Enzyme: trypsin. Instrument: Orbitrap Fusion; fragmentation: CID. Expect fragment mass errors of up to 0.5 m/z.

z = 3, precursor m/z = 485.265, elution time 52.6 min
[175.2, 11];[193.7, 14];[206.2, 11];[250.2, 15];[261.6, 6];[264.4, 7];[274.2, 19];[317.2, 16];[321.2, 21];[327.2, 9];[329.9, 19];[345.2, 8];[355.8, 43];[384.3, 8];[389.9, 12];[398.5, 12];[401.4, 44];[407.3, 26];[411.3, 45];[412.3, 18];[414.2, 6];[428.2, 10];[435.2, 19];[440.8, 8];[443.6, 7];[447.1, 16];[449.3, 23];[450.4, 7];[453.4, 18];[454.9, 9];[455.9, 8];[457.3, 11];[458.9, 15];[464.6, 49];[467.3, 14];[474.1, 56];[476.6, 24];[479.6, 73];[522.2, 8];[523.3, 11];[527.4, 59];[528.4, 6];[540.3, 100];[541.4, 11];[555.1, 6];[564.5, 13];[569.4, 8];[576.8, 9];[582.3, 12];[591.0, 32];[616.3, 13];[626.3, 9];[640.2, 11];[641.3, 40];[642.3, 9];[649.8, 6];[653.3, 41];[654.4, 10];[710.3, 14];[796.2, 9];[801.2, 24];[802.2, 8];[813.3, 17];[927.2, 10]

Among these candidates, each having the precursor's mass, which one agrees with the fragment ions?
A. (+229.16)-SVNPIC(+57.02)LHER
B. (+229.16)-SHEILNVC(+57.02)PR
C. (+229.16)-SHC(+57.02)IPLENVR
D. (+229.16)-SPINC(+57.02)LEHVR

Option D: (+229.16)-SPINC(+57.02)LEHVR. Ion types: b and y; matched: 6 for A, 4 for B, 7 for C and 19 for D.

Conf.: almost certain, 99%
Annotation: 175.2 (y1); 206.2 (y3²⁺); 274.2 (y2); 317.2 (b1); 327.2 (y5²⁺); 401.4 (b5²⁺); 407.3 (y6²⁺); 411.3 (y3); 414.2 (b2); 464.6 (y7²⁺); 479.6 (precursor-H2O³⁺); 522.2 (b7²⁺ or y4-H2O); 523.3 (y4-NH3); 527.4 (b3); 528.4 (b3 13C); 540.3 (y4); 541.4 (y4 13C); 569.4 (y9²⁺); 591.0 (b8²⁺); 641.3 (b4); 642.3 (b4 13C); 653.3 (y5); 654.4 (y5 13C)